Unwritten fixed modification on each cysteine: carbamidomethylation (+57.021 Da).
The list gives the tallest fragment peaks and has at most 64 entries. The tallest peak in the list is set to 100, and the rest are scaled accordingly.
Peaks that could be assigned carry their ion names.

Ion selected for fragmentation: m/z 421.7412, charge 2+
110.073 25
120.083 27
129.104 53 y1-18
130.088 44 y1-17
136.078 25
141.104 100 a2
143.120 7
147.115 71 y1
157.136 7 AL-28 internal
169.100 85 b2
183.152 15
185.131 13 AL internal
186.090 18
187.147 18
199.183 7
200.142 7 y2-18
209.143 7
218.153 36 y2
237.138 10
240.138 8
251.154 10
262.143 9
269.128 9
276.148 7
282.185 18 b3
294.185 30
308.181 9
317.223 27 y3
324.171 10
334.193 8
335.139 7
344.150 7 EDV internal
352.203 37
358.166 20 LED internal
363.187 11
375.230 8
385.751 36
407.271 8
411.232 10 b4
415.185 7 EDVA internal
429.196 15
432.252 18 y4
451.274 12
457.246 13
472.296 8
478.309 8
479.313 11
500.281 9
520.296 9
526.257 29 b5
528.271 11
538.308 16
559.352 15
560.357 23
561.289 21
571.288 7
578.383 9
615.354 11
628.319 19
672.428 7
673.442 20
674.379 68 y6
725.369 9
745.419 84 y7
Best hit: PALEDVAK (99%)
Monoisotopic mass: 841.4545 Da
Mass error: +15.8 ppm
Share of listed intensity explained: 53%
Bond coverage: 7 of 7
Measured neutral mass: 841.468 Da
Specificity: one end was not made by the enzyme

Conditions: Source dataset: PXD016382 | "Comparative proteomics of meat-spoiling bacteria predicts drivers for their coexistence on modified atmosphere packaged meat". Sample conditions: material: bacterial cells; medium: meat simulation medium; time: exponential growth phase. The protein sample was treated with trypsin for digestion. Recorded with HCD fragmentation (instrument: Q Exactive HF-X).